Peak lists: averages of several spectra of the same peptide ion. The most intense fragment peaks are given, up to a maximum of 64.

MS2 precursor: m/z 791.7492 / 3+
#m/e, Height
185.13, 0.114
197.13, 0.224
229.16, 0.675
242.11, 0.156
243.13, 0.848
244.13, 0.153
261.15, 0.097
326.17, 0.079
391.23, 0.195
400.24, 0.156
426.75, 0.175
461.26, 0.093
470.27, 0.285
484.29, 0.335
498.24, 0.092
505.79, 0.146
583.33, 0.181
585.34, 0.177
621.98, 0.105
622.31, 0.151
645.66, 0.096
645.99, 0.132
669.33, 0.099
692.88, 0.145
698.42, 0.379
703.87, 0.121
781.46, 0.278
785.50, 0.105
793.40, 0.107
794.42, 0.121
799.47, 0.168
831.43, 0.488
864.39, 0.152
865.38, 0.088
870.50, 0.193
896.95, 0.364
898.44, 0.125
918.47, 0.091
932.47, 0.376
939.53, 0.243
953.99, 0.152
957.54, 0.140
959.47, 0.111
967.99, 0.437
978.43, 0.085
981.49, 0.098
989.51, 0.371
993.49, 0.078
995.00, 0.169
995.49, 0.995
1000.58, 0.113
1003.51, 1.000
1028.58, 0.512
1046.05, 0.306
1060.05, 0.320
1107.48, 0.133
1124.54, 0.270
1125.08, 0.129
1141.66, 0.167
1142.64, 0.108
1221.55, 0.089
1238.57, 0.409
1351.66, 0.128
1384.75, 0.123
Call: RIVDTLTASALNEPSAM(+15.99)AAALEL, 98%
Modifications: oxidation on M17; Formula: C101H173N27O36S; Cleavages seen: 10 of 22; From protein: Malonyl CoA-acyl carrier protein transacylase (fabD, P0AAI9); Taxon: Escherichia coli
Ion assignments: 243.13 y2-H2O; 1028.58 b10; 698.42 b6; 989.51 y10; 484.29 b4; 470.27 b9-H2O(2+); 781.46 b7-H2O; 939.53 b9-H2O; 391.23 b7-H2O(2+); 870.50 b8; 585.34 b5; 426.75 b8-H2O(2+); 799.47 b7; 1141.66 b11; 400.24 b7(2+); 244.13 y2-H2O isotope; 505.79 b10-H2O(2+); 692.88 b13(2+); 957.54 b9; 1384.75 b13; 1000.58 a10; 261.15 y2

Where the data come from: Organism(s): Escherichia coli. The spectra were recorded with HCD fragmentation.